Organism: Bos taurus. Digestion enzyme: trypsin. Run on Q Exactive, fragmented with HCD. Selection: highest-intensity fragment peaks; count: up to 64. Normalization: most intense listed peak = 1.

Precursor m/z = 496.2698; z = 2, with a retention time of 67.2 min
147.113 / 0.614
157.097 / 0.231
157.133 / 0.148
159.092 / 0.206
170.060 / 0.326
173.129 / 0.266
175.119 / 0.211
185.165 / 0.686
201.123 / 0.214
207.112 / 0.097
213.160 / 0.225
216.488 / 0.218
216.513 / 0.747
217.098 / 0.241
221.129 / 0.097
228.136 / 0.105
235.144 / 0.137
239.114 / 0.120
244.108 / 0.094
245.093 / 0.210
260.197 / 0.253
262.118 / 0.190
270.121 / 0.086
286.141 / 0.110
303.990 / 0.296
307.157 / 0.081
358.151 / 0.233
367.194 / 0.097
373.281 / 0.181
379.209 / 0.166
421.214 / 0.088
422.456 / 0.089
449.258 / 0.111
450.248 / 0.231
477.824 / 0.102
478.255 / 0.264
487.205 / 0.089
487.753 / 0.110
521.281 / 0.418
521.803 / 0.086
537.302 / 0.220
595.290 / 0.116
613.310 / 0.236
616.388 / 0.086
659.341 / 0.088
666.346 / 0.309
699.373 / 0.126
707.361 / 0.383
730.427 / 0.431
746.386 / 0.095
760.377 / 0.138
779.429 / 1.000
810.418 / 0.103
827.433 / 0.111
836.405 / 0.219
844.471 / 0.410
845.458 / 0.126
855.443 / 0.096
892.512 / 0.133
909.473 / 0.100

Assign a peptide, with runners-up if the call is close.
FNNGWIIK (99%)

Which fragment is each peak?
y1 = 147.113, Imm-W = 159.092, b2-H2O = 244.108, b2-NH3 = 245.093, y2 = 260.197, b2 = 262.118, b3-H2O = 358.151, y3 = 373.281, precursor-NH3 2+ = 487.753, y5 = 616.388, y6 = 730.427, y7 = 844.471
Likely also present: GVEWAAFGR (2+, m/z 496.75): b2 = 157.097, y1 = 175.119, b3 = 286.141, y3 = 379.209, y4 = 450.248, y5 = 521.281, y6 = 707.361, y7 = 836.405